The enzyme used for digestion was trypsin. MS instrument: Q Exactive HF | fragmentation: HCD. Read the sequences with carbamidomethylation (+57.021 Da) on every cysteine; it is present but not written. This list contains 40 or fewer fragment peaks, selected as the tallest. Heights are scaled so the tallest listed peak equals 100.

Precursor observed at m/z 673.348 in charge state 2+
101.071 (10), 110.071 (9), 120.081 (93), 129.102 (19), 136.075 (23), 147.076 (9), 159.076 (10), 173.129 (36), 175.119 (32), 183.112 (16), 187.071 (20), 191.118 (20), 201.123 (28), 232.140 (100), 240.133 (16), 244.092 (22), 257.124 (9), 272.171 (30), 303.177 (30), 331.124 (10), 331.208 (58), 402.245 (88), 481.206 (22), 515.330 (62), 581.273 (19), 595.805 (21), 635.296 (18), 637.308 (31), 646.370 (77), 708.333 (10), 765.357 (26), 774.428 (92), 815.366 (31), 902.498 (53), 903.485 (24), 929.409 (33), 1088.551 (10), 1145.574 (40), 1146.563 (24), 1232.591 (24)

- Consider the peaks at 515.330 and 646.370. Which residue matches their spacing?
  The match is methionine (M): gap 131.040, residue mass 131.040.

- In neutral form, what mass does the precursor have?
  With 1.00728 as the proton mass, (m/z − 1.00728) × 2 = 1344.681 Da.

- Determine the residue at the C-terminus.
  Arginine (R).

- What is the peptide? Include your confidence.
  LSGGEQQMLAVGR
Assignment confidence: 0.99

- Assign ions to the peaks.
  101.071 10 Q immonium
110.071 9 ?
120.081 93 ?
129.102 19 ?
136.075 23 ?
147.076 9 ?
159.076 10 internal GE-CO
173.129 36 a2
175.119 32 y1
183.112 16 b2-H2O
187.071 20 internal GE
191.118 20 ?
201.123 28 b2
232.140 100 y2
240.133 16 b3-H2O
244.092 22 internal GGE
257.124 9 internal QQ
272.171 30 ?
303.177 30 ?
331.124 10 internal SGGE
331.208 58 y3
402.245 88 y4
481.206 22 ?
515.330 62 y5
581.273 19 ?
595.805 21 ?
635.296 18 ?
637.308 31 ?
646.370 77 y6
708.333 10 ?
765.357 26 ?
774.428 92 y7
815.366 31 ?
902.498 53 ?
903.485 24 ?
929.409 33 ?
1088.551 10 y10
1145.574 40 y11
1146.563 24 ?
1232.591 24 ?

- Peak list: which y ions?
  y1, y2, y3, y4, y5, y6, y7, y10 and y11.

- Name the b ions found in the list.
  b2.

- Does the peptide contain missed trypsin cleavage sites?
  None present.

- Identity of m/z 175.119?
  The ion y1 accounts for m/z 175.119: the last residue (R), charge 1+.